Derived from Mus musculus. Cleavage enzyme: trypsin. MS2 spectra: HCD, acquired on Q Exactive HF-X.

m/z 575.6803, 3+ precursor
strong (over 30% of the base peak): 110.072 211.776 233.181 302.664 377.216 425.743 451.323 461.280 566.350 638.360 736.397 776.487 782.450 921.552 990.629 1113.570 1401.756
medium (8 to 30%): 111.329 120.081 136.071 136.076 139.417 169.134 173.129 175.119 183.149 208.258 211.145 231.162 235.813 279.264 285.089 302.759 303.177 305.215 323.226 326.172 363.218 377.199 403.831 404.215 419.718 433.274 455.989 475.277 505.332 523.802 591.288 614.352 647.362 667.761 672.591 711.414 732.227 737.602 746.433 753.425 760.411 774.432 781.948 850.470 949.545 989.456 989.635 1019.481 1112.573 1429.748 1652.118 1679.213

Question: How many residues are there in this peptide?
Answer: 9 amino acid residues.

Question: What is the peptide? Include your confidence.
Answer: (tmtpro)-RYEPVPLDK(tmtpro), 99%

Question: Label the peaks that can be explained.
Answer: y1 (451.323), y2 (566.350), y4 (776.487), b1++ (231.162), b3 (753.425), b3++ (377.216), b4 (850.470), b4++ (425.743), b5 (949.545), b5++ (475.277), b6++ (523.802), b3-NH3 (736.397), a5 (921.552), int. EPV (326.172), imm Y (136.076), whole tag (305.215)

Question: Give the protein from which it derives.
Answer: Shiftless antiviral inhibitor of ribosomal frameshifting protein homolog (Shfl, Q8CAK3), residues 138 to 146.

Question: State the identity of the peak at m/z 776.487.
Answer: m/z 776.487 is assigned as y4, that is, the last 4 residues (PLDK), charge 1+.

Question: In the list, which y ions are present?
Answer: y1, y2 and y4.